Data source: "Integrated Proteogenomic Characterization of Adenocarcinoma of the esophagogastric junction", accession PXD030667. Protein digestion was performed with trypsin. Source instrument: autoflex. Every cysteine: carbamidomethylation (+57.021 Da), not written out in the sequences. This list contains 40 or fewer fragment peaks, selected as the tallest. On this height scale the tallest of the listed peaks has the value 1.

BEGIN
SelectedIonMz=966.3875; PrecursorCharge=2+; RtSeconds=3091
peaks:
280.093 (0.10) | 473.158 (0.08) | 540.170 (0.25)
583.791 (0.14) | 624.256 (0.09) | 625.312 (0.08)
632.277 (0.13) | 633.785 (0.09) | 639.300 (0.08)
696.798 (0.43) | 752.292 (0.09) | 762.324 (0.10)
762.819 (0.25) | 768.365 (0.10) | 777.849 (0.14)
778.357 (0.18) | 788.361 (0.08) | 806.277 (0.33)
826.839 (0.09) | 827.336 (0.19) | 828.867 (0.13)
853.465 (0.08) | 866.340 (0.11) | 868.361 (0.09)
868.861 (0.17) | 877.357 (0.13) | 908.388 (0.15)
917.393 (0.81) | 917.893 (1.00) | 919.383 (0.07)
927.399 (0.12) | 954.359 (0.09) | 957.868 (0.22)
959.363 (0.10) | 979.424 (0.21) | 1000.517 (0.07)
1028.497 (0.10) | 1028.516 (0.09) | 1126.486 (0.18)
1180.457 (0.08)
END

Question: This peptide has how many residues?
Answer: The peptide is 15 residues long.

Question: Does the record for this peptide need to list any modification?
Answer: Yes, the peptide carries phosphorylation on S3.

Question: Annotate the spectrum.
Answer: y2 +TC 280.093, y4 +ME 540.170, y6 +HE 806.277, y9 +NLF 1180.457, b6 752.292, b7 +N 866.340, b8 +L 979.424, b9 +F 1126.486, b10++ +H 632.277, b11++ +E 696.798, b12++ +M 762.324, b13++ +E 826.839, b14++ +T 877.357, b7-H3PO4 768.365, b9-H3PO4 1028.516, b13-H3PO4++ 777.849, b14-H2O++ 868.361, b14-NH3++ 868.861, precursor-H3PO4++ 917.393, precursor-NH3++ 957.868, b13-H3PO4++ 13C 778.357, precursor-H3PO4++ 13C 917.893

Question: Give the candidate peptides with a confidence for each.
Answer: {"RGS(+79.97)LEENLFHEMETC": 0.99}

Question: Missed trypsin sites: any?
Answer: 1 left uncut: after R1.

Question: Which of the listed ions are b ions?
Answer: b6, b7, b8, b9, b10, b11, b12, b13 and b14.